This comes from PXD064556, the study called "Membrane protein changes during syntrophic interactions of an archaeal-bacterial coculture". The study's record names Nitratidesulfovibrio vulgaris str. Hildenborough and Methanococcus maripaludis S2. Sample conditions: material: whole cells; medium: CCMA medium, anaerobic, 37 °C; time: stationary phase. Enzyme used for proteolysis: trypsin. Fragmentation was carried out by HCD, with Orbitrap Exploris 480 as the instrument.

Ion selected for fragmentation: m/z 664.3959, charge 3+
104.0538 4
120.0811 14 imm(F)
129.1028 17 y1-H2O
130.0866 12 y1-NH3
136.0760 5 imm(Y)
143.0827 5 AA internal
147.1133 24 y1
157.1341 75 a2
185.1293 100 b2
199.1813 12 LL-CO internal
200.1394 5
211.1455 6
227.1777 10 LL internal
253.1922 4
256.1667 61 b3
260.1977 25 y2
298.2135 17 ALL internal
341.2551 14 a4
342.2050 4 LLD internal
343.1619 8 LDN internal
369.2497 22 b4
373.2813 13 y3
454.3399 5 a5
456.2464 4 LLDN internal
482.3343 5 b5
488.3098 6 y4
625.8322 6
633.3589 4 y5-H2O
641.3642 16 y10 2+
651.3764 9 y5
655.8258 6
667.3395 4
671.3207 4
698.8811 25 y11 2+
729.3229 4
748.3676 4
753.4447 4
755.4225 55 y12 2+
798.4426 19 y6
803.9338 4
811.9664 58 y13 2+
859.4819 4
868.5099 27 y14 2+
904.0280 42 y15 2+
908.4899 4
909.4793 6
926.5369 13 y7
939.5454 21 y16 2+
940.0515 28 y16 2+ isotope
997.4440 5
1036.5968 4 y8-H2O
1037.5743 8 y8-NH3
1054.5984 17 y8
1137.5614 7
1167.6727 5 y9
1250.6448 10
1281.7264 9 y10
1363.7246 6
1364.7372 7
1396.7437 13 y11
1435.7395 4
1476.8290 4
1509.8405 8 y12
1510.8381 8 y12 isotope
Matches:
1. LAALLLDNIQKFYDILK (secure, 99%)
Modified residues: none; Elemental formula: C95H155N21O25; Error: +7.8 ppm; Explained intensity: 88%; Cleavages seen: 16 of 16; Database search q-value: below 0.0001; Protein: Response regulator (DVU_0722, Q72E57); Protein positions: 495-511; Order not shown by the fragments: none